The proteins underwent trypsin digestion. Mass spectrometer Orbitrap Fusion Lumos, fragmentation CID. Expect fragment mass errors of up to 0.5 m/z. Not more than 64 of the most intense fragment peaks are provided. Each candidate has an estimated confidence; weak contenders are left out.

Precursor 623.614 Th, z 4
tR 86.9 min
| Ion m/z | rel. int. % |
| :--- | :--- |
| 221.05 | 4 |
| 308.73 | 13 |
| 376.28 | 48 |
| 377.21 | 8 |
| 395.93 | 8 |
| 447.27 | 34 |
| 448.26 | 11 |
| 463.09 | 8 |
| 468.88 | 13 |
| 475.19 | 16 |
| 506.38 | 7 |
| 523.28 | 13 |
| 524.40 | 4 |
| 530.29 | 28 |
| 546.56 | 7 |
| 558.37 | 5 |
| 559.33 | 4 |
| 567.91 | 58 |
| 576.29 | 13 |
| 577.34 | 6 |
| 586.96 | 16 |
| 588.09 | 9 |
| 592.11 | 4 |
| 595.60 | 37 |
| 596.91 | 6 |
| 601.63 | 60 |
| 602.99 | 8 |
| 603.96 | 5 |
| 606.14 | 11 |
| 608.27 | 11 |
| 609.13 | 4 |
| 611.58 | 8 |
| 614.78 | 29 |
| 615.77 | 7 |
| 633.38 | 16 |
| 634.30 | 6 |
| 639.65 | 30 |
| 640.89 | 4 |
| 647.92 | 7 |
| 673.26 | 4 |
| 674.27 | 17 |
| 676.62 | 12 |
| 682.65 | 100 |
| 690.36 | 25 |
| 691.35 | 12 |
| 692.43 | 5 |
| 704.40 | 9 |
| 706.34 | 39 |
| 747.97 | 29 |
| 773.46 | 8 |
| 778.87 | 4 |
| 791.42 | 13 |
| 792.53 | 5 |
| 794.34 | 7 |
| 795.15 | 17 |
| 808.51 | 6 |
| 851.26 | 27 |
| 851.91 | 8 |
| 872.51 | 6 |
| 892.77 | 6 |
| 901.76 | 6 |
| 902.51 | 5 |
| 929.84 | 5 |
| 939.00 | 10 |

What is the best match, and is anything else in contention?
1. [TMT6plex]-RDDSTK[TMT6plex]LELALTGGEAK[TMT6plex] (prob. 0.99)

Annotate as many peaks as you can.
{"308.73": "b3++", "376.28": "y1", "377.21": "y1 isotope", "447.27": "y2", "448.26": "y2 isotope", "468.88": "b8+++", "530.29": "b10+++", "558.37": "y3-H2O", "567.91": "b11+++", "576.29": "y3", "577.34": "y3 isotope", "601.63": "b12+++", "633.38": "y4", "634.30": "y4 isotope", "639.65": "b14+++", "682.65": "b15+++", "690.36": "y5", "691.35": "y5 isotope", "706.34": "b16+++", "773.46": "y6-H2O", "791.42": "y6", "792.53": "y6 isotope", "794.34": "b10++", "851.26": "b11++", "939.00": "y14++"}

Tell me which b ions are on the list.
b3, b8, b10, b11, b12, b14, b15 and b16.

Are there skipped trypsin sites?
The peptide has 2, after R1 and K6.

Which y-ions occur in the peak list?
y1, y2, y3, y4, y5, y6 and y14.